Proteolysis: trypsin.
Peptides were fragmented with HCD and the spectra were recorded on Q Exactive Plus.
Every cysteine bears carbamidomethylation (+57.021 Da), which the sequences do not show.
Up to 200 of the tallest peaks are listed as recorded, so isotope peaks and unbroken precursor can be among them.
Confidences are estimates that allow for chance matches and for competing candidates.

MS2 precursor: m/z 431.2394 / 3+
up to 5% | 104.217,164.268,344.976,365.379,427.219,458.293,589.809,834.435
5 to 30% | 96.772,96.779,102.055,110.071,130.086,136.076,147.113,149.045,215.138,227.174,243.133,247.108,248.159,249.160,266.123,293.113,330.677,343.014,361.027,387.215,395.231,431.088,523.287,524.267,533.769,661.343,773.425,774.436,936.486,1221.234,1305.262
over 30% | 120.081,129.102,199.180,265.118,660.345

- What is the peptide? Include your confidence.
  LIEYIHQFTK
Confidence: almost certain, 99%
Alternative assignments: none

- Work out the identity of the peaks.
  102.055 imm E
110.071 imm H
120.081 imm F
129.102 y1-H2O+
130.086 y1-NH3+
136.076 imm Y
147.113 y1+
199.180 a2+
215.138 int(IE-CO)
227.174 b2+
243.133 int(IE)
248.159 y2+
265.118 int(EY-CO)
266.123 int(HQ)
293.113 int(EY)
330.677 y5++
387.215 y6++
395.231 y3+
523.287 y4+
524.267 y8-H2O++
589.809 y9++
660.345 y5+
661.343 y5+ isotope
773.425 y6+
936.486 y7+

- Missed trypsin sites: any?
  No site was missed.

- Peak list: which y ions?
  y1, y2, y3, y4, y5, y6, y7 and y9.

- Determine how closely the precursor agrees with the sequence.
  Referenced to the computed m/z of 431.2397, the error is -0.7 ppm.

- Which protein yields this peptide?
  Acetolactate synthase large subunit (ilvB, P37251, Bacillus subtilis), residues 383 to 392.